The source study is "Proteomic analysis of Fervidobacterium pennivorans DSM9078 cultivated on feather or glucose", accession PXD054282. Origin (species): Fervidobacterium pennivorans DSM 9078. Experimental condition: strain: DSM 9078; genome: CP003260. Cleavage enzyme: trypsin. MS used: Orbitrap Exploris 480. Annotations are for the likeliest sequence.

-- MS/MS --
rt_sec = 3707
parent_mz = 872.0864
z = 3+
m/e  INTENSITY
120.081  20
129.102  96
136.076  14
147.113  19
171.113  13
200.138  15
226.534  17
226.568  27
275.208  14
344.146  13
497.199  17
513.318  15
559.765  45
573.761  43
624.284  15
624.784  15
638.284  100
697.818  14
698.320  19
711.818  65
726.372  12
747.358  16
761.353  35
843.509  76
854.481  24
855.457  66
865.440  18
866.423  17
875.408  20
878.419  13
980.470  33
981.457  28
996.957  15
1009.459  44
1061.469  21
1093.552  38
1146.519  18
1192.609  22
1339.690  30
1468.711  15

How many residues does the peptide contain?
The peptide has 21 residues.

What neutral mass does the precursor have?
That works out to 2613.237 Da: (m/z − 1.00728) × 3.

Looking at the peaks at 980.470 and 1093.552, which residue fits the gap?
A gap of 113.082 fits leucine or isoleucine (L/I), residue mass 113.084.

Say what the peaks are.
147.113 -> y1 +K | 275.208 -> y2 +K | 865.440 -> y7 | 980.470 -> y8 +D | 1093.552 -> y9 +I | 1339.690 -> y11 +FV | 171.113 -> b2 +VA | 878.419 -> b7 | 1009.459 -> b8 +M | 1146.519 -> b9 +H | 573.761 -> b9 2+ | 638.284 -> b10 2+ +E | 711.818 -> b11 2+ +F | 761.353 -> b12 2+ +V | 875.408 -> b14 2+ +ID | 996.957 -> b16 2+ +NE | 1061.469 -> b17 2+ +E | 129.102 -> y1-H2O | 200.138 -> internal-AK | 120.081 -> Imm-F | 136.076 -> Imm-Y

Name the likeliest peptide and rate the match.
{"VAYDRIC(+57.02)MHEFVIDNEEFAKK": "99%"}

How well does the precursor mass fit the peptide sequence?
Taking 872.0858 as the calculated m/z, the error equals +0.7 ppm.

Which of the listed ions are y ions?
y1, y2, y7, y8, y9 and y11.

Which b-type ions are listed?
b2, b7, b8, b9, b10, b11, b12, b14, b16 and b17.